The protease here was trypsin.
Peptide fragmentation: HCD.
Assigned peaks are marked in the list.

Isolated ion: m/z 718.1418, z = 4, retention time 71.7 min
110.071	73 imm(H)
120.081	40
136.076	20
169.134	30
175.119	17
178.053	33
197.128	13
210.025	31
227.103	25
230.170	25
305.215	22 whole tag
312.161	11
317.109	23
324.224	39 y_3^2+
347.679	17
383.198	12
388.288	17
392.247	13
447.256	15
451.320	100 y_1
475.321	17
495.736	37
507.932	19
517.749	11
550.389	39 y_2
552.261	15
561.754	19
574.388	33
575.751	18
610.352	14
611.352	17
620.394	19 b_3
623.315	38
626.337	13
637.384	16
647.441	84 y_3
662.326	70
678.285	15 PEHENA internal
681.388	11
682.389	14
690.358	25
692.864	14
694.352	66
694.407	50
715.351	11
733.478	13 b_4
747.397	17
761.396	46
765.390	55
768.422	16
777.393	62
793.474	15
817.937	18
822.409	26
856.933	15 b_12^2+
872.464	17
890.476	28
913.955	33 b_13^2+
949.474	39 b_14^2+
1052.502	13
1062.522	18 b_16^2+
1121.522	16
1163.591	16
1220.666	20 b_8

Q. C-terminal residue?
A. Lysine [K].

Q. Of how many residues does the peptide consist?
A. A total of 20 residues.

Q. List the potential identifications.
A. (tmtpro)-TLTLNC(cam)VNPEHENAPEVPVK(tmtpro) - 0.99

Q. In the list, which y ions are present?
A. y1, y2 and y3.

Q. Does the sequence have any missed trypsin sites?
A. None were missed.

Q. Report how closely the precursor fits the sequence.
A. Calculation gives m/z 718.1398, hence an error of +2.8 ppm.